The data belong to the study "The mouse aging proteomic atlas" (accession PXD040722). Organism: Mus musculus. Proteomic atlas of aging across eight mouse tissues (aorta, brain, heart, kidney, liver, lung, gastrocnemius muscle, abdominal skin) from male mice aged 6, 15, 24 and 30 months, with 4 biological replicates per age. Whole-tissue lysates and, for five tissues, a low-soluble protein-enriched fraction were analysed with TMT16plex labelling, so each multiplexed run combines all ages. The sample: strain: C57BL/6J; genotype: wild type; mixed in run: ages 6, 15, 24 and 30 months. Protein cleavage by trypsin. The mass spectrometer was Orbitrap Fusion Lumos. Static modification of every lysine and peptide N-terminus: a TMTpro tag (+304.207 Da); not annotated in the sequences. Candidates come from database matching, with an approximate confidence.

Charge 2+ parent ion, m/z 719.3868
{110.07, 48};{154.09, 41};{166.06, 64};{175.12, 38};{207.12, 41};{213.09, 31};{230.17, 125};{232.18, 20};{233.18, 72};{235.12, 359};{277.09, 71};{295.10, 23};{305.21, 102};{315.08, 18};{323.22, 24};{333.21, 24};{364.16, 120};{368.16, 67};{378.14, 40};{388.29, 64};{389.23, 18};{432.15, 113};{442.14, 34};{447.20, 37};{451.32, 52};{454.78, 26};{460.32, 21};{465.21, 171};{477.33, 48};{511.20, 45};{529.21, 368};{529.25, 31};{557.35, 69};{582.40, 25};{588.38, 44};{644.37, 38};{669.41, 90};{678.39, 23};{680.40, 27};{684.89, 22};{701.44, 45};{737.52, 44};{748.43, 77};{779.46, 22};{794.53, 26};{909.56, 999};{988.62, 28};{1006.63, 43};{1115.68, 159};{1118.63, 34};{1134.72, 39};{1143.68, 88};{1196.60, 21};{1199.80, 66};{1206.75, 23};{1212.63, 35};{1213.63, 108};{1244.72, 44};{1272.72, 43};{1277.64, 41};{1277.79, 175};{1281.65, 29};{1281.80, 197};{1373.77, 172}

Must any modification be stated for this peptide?
Yes, it carries oxidation on M7.

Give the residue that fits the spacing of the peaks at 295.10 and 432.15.
The step is 137.05; histidine (H) has residue mass 137.06 and matches it.

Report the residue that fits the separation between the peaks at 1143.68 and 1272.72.
That is a gap of 129.04, so it matches glutamate (E) (residue mass 129.04).

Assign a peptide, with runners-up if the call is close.
KGDPHEM[+15.9949] [very high]

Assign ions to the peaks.
295.10 → y2
432.15 → y3
529.21 → y4
737.52 → b1
794.53 → b2
909.56 → b3
1143.68 → b5
1272.72 → b6
277.09 → y2-H2O
368.16 → y3-CH4SO
465.21 → y4-CH4SO
511.20 → y4-H2O
1115.68 → a5
1244.72 → a6
364.16 → internal-PHE
110.07 → immonium H
305.21 → whole tag

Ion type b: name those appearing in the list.
b1, b2, b3, b5 and b6.

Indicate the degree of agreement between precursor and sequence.
Error +0.8 ppm vs. calculated m/z 719.3862.

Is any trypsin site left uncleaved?
Yes; the enzyme missed 1, after K1.

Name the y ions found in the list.
y2, y3 and y4.